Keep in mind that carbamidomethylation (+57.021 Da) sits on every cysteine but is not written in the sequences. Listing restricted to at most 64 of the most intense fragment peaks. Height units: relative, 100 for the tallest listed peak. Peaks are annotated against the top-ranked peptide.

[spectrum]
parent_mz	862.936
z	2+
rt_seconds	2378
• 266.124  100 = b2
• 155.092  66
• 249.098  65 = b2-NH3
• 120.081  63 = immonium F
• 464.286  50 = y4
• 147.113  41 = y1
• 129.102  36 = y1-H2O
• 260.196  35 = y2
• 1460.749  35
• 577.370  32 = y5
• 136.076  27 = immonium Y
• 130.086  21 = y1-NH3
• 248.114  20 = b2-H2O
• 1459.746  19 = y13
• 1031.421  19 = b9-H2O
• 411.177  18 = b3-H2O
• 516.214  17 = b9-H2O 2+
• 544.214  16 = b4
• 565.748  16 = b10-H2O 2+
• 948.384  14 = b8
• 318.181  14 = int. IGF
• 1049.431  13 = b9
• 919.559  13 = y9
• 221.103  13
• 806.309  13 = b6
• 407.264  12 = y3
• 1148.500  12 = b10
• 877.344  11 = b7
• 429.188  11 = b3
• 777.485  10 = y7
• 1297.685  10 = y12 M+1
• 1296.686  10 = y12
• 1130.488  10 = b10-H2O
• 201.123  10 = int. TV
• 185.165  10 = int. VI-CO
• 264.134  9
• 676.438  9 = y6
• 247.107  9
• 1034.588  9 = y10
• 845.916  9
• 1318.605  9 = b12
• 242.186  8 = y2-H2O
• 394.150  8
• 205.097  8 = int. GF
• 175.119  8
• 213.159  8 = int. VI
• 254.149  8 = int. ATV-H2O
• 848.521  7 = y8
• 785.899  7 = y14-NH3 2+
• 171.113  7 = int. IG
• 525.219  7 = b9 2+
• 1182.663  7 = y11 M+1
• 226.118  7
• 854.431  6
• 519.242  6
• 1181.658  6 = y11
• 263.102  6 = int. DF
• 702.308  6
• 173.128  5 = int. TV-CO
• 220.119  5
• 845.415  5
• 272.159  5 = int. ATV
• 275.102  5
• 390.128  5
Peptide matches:
1. HQYDFDAATVIGFLK [0.99]
PTMs: none | Elemental formula: C81H117N19O23 | Theoretical neutral mass: 1723.8570 Da | Bonds covered: 13 of 14 | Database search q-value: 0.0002 | From protein: Xylose isomerase (xylA2, L7VN56) | Organism: Thermoclostridium stercorarium | Precursor neutral mass: 1723.857 Da

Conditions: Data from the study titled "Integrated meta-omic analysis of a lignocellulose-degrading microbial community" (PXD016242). Recorded for this sample: organism: SEM1b microbial consortium (Ruminiclostridium thermocellum, Coprothermobacter proteolyticus, Methanothermobacter thermautotrophicus and others); material: cells from culture; medium: spruce cellulose medium; time: 18 h. Proteolysis: trypsin. The peptide ions were fragmented by HCD; the mass spectrometer was Q Exactive.